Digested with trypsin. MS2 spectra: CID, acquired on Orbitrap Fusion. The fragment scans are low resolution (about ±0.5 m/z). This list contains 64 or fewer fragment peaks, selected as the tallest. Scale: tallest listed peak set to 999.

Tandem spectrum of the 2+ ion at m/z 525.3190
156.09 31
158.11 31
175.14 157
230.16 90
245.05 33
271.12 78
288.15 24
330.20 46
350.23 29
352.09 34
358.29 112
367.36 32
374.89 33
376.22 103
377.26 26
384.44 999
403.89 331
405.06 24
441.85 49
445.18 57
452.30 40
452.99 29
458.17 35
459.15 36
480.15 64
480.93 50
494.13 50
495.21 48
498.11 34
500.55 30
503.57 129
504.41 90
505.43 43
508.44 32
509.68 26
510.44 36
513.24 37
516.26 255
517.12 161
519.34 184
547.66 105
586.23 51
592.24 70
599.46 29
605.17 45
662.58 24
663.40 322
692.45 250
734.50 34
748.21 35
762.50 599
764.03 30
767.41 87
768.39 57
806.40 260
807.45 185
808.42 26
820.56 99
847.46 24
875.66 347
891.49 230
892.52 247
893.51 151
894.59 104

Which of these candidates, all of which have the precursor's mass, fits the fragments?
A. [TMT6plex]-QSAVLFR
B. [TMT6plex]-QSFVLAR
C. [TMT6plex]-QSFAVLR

Best fit: C

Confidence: confident, 99%
Fragment annotation: 175.14 [y1 +R] | 288.15 [y2 +L] | 692.45 [y6] | 358.29 [b1 +[TMT6plex]-Q] | 663.40 [b4 +SFA] | 762.50 [b5 +V] | 875.66 [b6 +L] | 158.11 [y1-17] | 330.20 [a1] | 734.50 [a5] | 516.26 [precursor-18^2]